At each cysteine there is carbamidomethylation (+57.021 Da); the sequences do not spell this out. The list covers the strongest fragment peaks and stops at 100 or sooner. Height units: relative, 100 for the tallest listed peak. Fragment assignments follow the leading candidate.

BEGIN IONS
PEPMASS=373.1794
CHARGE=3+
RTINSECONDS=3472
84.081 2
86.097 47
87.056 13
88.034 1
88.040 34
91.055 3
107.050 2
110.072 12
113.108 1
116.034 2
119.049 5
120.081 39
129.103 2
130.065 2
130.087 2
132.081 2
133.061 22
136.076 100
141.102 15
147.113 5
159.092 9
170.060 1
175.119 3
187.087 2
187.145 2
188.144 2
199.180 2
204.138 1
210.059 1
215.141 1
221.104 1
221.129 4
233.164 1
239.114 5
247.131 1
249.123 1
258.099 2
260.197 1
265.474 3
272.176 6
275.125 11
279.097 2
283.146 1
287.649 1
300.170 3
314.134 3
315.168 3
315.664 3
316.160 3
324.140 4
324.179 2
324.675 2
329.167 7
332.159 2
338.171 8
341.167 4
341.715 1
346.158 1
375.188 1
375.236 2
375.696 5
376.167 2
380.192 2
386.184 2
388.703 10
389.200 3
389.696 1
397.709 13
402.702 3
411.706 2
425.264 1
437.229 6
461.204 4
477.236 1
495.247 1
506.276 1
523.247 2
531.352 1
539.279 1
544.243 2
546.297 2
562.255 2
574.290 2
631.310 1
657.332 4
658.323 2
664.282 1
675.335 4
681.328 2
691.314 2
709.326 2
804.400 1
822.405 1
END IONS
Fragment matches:
133.06 → y1
544.24 → y4
300.17 → b2
437.23 → b3
574.29 → b4
287.65 → b4++
675.34 → b5
338.17 → b5++
822.41 → b6
411.71 → b6++
116.03 → y1-NH3
279.10 → y2-NH3
657.33 → b5-H2O
329.17 → b5-H2O++
804.40 → b6-H2O
402.70 → b6-H2O++
272.18 → a2
546.30 → a4
221.10 → int. HT-H2O
221.13 → int. TF-CO
239.11 → int. HT
247.13 → int. HH-CO
249.12 → int. TF
275.13 → int. HH
386.18 → int. HTF
461.20 → int. WHH
562.26 → int. WHHT
86.10 → L/I immonium
87.06 → N immonium
110.07 → H immonium
120.08 → F immonium
136.08 → Y immonium
159.09 → W immonium
Leading candidate: IWHHTFYN (prob. 95%)
Chemical formula: C55H68N14O12
Calculated monoisotopic mass: 1116.5141 Da
Mass error: +2.0 ppm
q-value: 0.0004
Observed mass: 1116.516 Da
Order taken from the database: I1-W2

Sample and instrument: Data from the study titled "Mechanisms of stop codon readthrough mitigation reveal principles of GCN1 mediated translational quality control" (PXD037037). Species in the dataset: Caenorhabditis elegans and Homo sapiens. Cleaved with trypsin. Measured on Q Exactive HF (HCD).